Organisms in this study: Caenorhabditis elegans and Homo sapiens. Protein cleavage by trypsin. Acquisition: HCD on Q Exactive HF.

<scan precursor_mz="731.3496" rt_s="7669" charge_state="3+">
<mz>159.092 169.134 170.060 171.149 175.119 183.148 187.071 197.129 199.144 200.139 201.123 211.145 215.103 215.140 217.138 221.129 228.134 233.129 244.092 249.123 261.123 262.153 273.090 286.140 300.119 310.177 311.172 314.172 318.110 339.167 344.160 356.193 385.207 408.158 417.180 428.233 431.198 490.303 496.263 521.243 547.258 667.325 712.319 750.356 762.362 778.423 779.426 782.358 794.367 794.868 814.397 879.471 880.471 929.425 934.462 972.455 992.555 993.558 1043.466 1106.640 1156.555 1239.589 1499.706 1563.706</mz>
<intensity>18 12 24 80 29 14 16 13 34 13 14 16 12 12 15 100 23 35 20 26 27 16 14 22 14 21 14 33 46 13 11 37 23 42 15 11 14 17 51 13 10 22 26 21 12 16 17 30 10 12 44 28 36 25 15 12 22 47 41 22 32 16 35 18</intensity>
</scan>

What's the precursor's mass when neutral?
Subtract 1.00728 from the m/z and multiply the result by 3: 2191.027 Da.

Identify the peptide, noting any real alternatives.
VVDAMLPYM[+15.9949]INDFGNPHSR [99%]

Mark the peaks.
175.119 → y1
262.153 → y2
496.263 → y4
667.325 → y6
814.397 → y7
929.425 → y8
1043.466 → y9
1156.555 → y10
1563.706 → y13
782.358 → y13^2
199.144 → b2
314.172 → b3
385.207 → b4
1239.589 → y11-CH4SO
1499.706 → y13-CH4SO
750.356 → y13-CH4SO^2
171.149 → a2
286.140 → internal-VDA
318.110 → internal-DAM
408.158 → internal-PYM[+15.9949]
417.180 → internal-VDAM
431.198 → internal-DAML
521.243 → internal-LPYM[+15.9949]

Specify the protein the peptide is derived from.
cysteine desulfurase (nfs-1, O61741, Caenorhabditis elegans), residues 27 to 45.

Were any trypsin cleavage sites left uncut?
Missed cleavages: none.

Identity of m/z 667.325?
m/z 667.325: y6, the last 6 residues (GNPHSR), charge 1+.

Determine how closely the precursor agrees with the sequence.
Calculated m/z 731.3470 implies an error of +3.6 ppm.